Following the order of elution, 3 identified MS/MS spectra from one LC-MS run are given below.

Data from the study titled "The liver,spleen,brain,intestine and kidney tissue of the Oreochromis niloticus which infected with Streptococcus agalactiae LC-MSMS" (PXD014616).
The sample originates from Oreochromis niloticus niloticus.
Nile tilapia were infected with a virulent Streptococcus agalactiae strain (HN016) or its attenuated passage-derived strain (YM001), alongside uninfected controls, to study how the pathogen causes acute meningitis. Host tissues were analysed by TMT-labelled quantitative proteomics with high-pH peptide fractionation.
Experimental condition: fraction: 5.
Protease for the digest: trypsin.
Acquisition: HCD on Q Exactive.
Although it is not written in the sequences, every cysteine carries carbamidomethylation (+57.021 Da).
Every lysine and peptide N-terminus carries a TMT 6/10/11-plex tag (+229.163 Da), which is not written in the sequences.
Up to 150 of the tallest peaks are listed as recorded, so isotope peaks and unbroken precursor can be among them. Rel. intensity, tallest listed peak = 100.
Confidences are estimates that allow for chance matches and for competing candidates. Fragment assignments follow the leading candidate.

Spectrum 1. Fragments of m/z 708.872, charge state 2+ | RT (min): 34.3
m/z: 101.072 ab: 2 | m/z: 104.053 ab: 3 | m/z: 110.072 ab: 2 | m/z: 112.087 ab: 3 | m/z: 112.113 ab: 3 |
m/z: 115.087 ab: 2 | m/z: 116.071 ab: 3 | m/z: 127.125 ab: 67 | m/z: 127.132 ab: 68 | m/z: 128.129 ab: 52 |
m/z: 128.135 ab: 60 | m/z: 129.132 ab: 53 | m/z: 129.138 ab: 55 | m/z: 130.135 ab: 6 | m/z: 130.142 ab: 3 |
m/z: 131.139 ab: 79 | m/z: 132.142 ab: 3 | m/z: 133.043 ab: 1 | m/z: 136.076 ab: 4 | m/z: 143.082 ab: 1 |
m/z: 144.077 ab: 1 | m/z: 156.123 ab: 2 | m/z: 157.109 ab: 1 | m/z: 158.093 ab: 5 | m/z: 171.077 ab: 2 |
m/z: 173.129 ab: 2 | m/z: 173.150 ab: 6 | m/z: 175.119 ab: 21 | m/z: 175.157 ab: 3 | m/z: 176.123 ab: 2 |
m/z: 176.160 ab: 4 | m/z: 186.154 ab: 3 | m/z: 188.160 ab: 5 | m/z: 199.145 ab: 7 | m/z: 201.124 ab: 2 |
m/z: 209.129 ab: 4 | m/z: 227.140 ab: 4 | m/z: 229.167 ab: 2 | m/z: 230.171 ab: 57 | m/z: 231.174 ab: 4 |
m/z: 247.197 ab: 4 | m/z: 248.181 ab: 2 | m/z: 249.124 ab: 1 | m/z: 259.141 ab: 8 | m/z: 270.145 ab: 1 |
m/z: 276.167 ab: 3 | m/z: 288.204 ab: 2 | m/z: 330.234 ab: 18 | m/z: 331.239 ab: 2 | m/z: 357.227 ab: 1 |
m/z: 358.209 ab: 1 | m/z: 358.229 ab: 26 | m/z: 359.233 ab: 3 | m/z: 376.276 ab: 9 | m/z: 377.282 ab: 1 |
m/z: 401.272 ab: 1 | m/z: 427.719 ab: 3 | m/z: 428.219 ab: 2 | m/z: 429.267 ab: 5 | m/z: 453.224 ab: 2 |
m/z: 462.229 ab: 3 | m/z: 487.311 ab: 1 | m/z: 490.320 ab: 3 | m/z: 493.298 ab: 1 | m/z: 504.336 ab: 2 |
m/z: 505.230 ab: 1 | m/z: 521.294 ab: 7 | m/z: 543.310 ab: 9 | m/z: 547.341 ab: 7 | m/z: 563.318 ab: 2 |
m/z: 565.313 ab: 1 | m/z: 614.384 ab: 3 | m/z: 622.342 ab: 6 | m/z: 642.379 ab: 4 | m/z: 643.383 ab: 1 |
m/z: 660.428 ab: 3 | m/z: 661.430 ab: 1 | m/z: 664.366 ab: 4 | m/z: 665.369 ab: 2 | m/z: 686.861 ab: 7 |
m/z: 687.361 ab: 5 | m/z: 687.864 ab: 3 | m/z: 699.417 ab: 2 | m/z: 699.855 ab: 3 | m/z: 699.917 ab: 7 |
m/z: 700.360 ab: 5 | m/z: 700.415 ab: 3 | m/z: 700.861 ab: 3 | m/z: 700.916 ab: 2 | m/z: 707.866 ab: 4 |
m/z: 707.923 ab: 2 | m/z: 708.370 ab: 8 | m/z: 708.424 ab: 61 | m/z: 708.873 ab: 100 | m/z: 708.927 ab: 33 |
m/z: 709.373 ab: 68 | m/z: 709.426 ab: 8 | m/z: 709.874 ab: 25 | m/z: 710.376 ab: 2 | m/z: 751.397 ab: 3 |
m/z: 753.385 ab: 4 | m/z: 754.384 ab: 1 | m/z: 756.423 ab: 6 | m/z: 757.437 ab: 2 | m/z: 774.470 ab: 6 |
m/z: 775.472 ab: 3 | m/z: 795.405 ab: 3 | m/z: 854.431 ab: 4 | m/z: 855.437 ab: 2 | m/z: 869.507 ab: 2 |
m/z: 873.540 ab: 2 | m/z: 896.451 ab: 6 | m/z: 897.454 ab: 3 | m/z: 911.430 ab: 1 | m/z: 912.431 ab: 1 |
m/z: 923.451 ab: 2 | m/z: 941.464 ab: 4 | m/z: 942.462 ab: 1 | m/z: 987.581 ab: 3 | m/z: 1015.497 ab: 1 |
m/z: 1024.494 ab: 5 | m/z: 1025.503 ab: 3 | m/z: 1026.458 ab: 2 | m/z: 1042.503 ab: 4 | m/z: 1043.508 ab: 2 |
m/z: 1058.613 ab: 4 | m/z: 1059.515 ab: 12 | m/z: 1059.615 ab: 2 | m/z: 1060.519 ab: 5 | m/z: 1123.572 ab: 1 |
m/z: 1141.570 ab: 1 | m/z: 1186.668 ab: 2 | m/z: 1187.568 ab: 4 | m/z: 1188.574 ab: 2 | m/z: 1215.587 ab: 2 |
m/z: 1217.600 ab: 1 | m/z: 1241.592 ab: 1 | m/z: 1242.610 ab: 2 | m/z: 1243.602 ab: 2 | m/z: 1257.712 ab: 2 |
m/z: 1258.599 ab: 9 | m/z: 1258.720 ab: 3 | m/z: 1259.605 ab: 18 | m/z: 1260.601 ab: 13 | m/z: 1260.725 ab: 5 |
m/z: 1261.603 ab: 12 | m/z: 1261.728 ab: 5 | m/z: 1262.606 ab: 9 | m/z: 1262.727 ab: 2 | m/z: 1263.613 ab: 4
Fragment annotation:
* 101.072 = immonium Q
* 104.053 = immonium M
* 112.087 = immonium R-NH3
* 127.125 = reporter ion
* 127.132 = reporter ion
* 128.129 = reporter ion
* 128.135 = reporter ion
* 129.132 = reporter ion
* 129.138 = reporter ion
* 130.135 = reporter ion
* 130.142 = reporter ion
* 131.139 = reporter ion
* 132.142 = reporter ion isotope
* 136.076 = immonium Y
* 157.109 = y1-H2O
* 158.093 = y1-NH3
* 175.119 = y1
* 176.123 = y1 isotope
* 230.171 = intact tag
* 231.174 = intact tag isotope
* 259.141 = y2-NH3
* 276.167 = y2
* 330.234 = a1
* 331.239 = a1 isotope
* 357.227 = y3-H2O
* 358.209 = y3-NH3
* 358.229 = b1
* 359.233 = b1 isotope
* 493.298 = a2
* 521.294 = b2
* 563.318 = y5
* 622.342 = b3
* 664.366 = y6
* 665.369 = y6 isotope
* 700.360 = precursor-NH3++
* 700.861 = precursor-NH3++ isotope
* 708.873 = precursor++
* 709.373 = precursor++ isotope
* 709.874 = precursor++ 2nd isotope
* 710.376 = precursor++ 3rd isotope
* 753.385 = b4
* 754.384 = b4 isotope
* 795.405 = y7
* 854.431 = b5
* 855.437 = b5 isotope
* 896.451 = y8
* 897.454 = y8 isotope
* 923.451 = b6-H2O
* 941.464 = b6
* 942.462 = b6 isotope
* 1024.494 = b7-H2O
* 1025.503 = b7-H2O isotope
* 1042.503 = b7
* 1043.508 = b7 isotope
* 1059.515 = y9
* 1060.519 = y9 isotope
* 1123.572 = b8-H2O
* 1141.570 = b8
Peptide candidates:
1) QYTMTSTVTR 0.99
Elemental formula: C57[13C]4H102N15[15N]O20S
Calculated monoisotopic mass: 1415.7282 Da
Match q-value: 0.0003
Order not shown by the fragments: none
Probably mixed in: QANVNLGNK, charge 2, m/z 708.42; its peaks: y1 376.276, b2 429.267, y2 490.320, b3 543.310, y3 547.341, b4 642.379, y4 660.428, b5 756.423, y5 774.470, b6 869.507, y6 873.540, y7 987.581, y8 1058.613

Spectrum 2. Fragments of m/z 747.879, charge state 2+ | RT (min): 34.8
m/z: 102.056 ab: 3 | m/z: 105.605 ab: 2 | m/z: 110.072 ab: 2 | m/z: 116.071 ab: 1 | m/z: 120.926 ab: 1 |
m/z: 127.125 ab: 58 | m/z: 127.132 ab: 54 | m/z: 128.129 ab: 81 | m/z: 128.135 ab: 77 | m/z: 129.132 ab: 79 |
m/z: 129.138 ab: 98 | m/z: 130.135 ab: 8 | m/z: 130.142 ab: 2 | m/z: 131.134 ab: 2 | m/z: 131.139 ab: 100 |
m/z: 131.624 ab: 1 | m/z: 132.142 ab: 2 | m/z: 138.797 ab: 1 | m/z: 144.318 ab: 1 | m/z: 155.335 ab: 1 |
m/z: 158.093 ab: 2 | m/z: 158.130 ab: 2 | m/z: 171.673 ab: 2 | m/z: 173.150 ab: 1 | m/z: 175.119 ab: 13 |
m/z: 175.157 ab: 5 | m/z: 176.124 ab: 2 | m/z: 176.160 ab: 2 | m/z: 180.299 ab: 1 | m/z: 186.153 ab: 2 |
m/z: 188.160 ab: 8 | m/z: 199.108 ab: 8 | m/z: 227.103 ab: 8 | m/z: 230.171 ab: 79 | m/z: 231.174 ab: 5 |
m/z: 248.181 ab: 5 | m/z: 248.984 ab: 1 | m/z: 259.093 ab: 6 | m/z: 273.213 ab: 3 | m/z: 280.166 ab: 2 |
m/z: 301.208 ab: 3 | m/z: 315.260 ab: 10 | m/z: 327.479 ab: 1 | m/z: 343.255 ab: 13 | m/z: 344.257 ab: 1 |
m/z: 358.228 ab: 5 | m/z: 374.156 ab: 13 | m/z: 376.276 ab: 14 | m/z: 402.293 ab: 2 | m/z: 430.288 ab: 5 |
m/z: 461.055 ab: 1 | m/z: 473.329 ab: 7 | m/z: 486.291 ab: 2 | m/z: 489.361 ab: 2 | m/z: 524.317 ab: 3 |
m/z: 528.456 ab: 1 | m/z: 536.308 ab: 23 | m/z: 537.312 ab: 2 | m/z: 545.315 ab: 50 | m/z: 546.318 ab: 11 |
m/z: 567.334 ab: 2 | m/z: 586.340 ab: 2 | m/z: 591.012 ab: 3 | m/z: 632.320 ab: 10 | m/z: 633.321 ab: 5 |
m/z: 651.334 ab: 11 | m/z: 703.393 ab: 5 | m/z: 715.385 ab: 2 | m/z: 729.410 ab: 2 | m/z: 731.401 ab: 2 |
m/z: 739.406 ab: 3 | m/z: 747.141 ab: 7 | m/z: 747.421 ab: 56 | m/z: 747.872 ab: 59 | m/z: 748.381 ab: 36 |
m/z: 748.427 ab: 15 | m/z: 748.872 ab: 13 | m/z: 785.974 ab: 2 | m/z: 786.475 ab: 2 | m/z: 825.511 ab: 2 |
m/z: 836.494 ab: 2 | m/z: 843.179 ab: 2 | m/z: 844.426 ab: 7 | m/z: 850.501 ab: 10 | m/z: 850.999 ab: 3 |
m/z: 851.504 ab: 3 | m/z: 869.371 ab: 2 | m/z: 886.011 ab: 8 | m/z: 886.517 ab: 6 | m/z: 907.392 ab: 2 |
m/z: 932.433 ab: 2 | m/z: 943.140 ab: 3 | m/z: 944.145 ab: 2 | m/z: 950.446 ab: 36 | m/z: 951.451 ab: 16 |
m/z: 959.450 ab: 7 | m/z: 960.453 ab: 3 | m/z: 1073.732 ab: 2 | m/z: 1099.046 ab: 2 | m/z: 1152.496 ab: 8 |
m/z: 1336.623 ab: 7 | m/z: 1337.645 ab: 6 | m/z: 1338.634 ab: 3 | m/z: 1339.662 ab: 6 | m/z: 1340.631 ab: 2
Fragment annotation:
* 127.125 = reporter ion
* 127.132 = reporter ion
* 128.129 = reporter ion
* 128.135 = reporter ion
* 129.132 = reporter ion
* 129.138 = reporter ion
* 130.135 = reporter ion
* 130.142 = reporter ion
* 131.134 = reporter ion
* 131.139 = reporter ion
* 132.142 = reporter ion isotope
* 230.171 = intact tag
* 231.174 = intact tag isotope
* 315.260 = a1
* 343.255 = b1
* 344.257 = b1 isotope
* 376.276 = y1
* 402.293 = a2
* 430.288 = b2
* 536.308 = y2
* 537.312 = y2 isotope
* 545.315 = b3
* 546.318 = b3 isotope
* 633.321 = y3-H2O
* 651.334 = y3
* 844.426 = b6
* 932.433 = y6-H2O
* 950.446 = y6
* 951.451 = y6 isotope
* 959.450 = b7
* 960.453 = b7 isotope
* 1152.496 = y8
Peptide candidates:
1) LSDPSDDCK 0.99
Elemental formula: C56[13C]8H105N13[15N]2O23S
Calculated monoisotopic mass: 1493.7438 Da
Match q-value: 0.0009
Order not shown by the fragments: P4-D6

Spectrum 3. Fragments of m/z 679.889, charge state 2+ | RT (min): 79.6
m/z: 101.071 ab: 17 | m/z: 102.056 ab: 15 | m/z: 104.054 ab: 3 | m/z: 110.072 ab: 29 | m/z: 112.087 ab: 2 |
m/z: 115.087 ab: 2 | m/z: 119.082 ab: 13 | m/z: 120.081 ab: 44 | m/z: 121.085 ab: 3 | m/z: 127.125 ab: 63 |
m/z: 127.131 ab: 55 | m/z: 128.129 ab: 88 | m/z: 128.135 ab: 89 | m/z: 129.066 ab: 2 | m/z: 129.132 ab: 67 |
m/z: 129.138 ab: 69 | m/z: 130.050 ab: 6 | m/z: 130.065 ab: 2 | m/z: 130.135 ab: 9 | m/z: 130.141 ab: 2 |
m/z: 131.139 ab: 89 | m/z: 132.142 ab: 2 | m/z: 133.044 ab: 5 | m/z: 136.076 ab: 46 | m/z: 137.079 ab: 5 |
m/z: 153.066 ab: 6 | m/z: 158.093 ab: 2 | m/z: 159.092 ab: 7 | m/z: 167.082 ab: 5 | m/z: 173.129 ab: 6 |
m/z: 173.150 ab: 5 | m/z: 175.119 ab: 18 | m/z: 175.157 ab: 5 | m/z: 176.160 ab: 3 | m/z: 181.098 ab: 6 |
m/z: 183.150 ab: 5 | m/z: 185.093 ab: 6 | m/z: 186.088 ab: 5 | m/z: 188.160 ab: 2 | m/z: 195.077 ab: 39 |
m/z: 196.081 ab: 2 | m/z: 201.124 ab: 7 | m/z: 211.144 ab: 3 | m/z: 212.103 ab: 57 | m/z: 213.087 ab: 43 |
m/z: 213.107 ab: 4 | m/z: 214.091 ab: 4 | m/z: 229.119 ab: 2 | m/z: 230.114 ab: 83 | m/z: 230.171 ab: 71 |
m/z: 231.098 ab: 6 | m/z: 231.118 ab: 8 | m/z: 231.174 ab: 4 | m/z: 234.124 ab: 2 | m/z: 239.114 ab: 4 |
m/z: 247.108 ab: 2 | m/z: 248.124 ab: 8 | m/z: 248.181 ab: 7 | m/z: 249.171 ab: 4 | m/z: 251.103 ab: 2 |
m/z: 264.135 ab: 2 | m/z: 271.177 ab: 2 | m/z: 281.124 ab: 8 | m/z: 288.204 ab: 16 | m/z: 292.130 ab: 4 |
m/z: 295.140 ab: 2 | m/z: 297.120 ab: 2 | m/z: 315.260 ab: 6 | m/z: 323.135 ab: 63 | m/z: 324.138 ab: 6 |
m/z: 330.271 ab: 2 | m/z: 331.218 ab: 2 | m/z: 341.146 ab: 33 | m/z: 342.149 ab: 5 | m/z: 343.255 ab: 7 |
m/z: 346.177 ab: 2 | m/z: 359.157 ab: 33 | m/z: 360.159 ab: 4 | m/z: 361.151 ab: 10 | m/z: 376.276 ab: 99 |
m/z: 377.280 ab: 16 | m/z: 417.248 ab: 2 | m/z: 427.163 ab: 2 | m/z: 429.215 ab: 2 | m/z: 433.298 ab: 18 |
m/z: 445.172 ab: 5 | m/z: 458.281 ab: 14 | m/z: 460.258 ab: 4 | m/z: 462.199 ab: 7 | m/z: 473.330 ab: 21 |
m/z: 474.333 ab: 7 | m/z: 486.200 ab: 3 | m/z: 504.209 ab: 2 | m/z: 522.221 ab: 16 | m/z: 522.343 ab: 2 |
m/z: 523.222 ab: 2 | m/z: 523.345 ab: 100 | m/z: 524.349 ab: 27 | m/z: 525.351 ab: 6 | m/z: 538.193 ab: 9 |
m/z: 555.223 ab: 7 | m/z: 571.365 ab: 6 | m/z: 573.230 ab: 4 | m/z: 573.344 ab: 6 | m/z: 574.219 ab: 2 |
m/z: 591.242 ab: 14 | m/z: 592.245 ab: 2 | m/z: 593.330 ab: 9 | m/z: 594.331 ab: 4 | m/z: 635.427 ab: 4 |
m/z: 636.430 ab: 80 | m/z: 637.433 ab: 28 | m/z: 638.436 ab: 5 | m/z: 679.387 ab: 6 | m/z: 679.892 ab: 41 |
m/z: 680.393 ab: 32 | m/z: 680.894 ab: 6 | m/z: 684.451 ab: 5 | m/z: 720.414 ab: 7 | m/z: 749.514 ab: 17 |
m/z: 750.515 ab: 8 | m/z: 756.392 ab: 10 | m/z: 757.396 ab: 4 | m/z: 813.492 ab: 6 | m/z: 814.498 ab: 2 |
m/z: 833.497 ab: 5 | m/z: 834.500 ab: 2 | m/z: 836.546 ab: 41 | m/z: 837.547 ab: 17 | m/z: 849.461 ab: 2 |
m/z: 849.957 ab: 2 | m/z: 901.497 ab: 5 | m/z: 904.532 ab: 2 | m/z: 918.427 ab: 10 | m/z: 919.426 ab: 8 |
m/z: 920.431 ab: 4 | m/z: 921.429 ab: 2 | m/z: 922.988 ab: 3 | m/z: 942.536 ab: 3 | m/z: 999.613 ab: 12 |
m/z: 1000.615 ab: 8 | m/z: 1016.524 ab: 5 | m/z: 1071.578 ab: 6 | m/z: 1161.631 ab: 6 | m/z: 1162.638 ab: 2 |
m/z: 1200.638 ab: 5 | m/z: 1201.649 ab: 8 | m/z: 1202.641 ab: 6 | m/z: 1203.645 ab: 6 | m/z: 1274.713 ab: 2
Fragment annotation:
* 102.056 = immonium E
* 112.087 = immonium R-NH3
* 127.125 = reporter ion
* 127.131 = reporter ion
* 128.129 = reporter ion
* 128.135 = reporter ion
* 129.132 = reporter ion
* 129.138 = reporter ion
* 130.135 = reporter ion
* 130.141 = reporter ion
* 131.139 = reporter ion
* 132.142 = reporter ion isotope
* 158.093 = y1-NH3
* 175.119 = y1
* 230.171 = intact tag
* 231.174 = intact tag isotope
* 271.177 = y2-NH3
* 288.204 = y2
* 315.260 = a1
* 343.255 = b1
* 417.248 = y3
* 458.281 = b2
* 571.365 = b3
* 679.892 = precursor++
* 680.393 = precursor++ isotope
* 680.894 = precursor++ 2nd isotope
* 684.451 = b4
* 813.492 = b5
* 814.498 = b5 isotope
* 901.497 = y7
* 942.536 = b6
* 1016.524 = y8
* 1071.578 = b7
Peptide candidates:
1) IDLLEEELR 0.90
Elemental formula: C57[13C]4H104N13[15N]O20
Calculated monoisotopic mass: 1357.7656 Da
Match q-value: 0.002
Order not shown by the fragments: none
Probably mixed in: TELFIAAEGIHTGQFIYCGK, charge 4, m/z 679.12; its peaks: y1 376.276, y2 433.298, b2 460.258, b3 573.344, y3 593.330, b4 720.414, y4 756.392, b5 833.497, b6 904.532, b9 1161.631, b10 1274.713